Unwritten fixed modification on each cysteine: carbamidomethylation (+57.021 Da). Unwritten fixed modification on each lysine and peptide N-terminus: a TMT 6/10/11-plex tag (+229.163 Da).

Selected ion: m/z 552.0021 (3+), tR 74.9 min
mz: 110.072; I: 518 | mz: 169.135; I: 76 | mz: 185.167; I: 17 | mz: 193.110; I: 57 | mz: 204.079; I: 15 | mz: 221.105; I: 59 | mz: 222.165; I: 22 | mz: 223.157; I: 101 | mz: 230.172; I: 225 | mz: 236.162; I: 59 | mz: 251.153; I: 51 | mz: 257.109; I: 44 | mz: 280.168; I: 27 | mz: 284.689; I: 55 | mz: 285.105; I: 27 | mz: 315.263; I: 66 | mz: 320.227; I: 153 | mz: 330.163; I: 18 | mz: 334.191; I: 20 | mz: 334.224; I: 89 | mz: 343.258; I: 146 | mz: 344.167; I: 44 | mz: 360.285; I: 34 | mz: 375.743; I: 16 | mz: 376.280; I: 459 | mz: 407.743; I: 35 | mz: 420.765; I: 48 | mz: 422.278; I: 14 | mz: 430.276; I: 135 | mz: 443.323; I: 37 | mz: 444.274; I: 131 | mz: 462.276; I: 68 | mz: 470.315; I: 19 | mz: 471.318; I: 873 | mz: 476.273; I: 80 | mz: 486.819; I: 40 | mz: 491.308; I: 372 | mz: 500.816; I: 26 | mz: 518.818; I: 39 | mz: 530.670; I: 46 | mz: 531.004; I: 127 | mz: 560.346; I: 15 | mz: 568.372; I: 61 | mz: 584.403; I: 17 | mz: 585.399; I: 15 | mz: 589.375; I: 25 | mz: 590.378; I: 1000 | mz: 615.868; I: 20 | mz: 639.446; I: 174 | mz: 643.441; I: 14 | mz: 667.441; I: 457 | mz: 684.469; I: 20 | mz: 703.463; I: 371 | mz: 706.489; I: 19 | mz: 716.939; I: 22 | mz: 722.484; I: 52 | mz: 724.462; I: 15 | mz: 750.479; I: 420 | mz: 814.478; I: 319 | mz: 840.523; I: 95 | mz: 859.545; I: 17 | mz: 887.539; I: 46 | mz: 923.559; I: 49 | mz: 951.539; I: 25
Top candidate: IQPVM(ox)HIVDK (confident)
PTMs: oxidation on M5; Calculated monoisotopic mass: 1652.9689 Da; Intensity explained: 79%; Protein: Peptidase T (pepT, B8G1J0); Species: Desulfitobacterium hafniense; Precursor neutral mass: 1652.984 Da
Labelled peaks:
mz: 110.072; I: 518; id: Imm-H | mz: 169.135; I: 76; id: unknown | mz: 185.167; I: 17; id: unknown | mz: 193.110; I: 57; id: unknown | mz: 204.079; I: 15; id: unknown | mz: 221.105; I: 59; id: unknown | mz: 222.165; I: 22; id: unknown | mz: 223.157; I: 101; id: internal HI-CO | mz: 230.172; I: 225; id: tag ion | mz: 236.162; I: 59; id: unknown | mz: 251.153; I: 51; id: internal HI | mz: 257.109; I: 44; id: internal M(ox)H-CO | mz: 280.168; I: 27; id: unknown | mz: 284.689; I: 55; id: unknown | mz: 285.105; I: 27; id: internal M(ox)H | mz: 315.263; I: 66; id: a1 | mz: 320.227; I: 153; id: unknown | mz: 330.163; I: 18; id: unknown | mz: 334.191; I: 20; id: unknown | mz: 334.224; I: 89; id: unknown | mz: 343.258; I: 146; id: b1 | mz: 344.167; I: 44; id: internal PVM(ox) | mz: 360.285; I: 34; id: unknown | mz: 375.743; I: 16; id: unknown | mz: 376.280; I: 459; id: y1 | mz: 407.743; I: 35; id: unknown | mz: 420.765; I: 48; id: y5^2+ | mz: 422.278; I: 14; id: unknown | mz: 430.276; I: 135; id: unknown | mz: 443.323; I: 37; id: a2 | mz: 444.274; I: 131; id: unknown | mz: 462.276; I: 68; id: unknown | mz: 470.315; I: 19; id: unknown | mz: 471.318; I: 873; id: b2 | mz: 476.273; I: 80; id: b6^2+ | mz: 486.819; I: 40; id: unknown | mz: 491.308; I: 372; id: y2 | mz: 500.816; I: 26; id: unknown | mz: 518.818; I: 39; id: unknown | mz: 530.670; I: 46; id: p-CH4SO^3+ | mz: 531.004; I: 127; id: unknown | mz: 560.346; I: 15; id: unknown | mz: 568.372; I: 61; id: b3 | mz: 584.403; I: 17; id: unknown | mz: 585.399; I: 15; id: unknown | mz: 589.375; I: 25; id: unknown | mz: 590.378; I: 1000; id: y3 | mz: 615.868; I: 20; id: unknown | mz: 639.446; I: 174; id: a4 | mz: 643.441; I: 14; id: unknown | mz: 667.441; I: 457; id: b4 | mz: 684.469; I: 20; id: unknown | mz: 703.463; I: 371; id: y4 | mz: 706.489; I: 19; id: unknown | mz: 716.939; I: 22; id: unknown | mz: 722.484; I: 52; id: unknown | mz: 724.462; I: 15; id: unknown | mz: 750.479; I: 420; id: b5-CH4SO | mz: 814.478; I: 319; id: b5 | mz: 840.523; I: 95; id: y5 | mz: 859.545; I: 17; id: unknown | mz: 887.539; I: 46; id: b6-CH4SO | mz: 923.559; I: 49; id: y6-CH4SO | mz: 951.539; I: 25; id: b6

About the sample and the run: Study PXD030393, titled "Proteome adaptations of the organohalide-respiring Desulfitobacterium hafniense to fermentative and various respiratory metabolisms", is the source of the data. The sample was obtained from Desulfitobacterium hafniense DCB-2. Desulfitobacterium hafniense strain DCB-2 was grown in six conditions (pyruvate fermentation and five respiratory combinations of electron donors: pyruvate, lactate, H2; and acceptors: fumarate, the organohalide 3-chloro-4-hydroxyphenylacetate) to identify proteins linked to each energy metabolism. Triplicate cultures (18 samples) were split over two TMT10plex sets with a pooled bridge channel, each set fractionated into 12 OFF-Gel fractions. The sample: strain: DCB-2; material: cells; extract: OFF-Gel peptide fraction; fraction: 09. The protein sample was treated with trypsin for digestion. MS instrument: Orbitrap Fusion Lumos | fragmentation: HCD.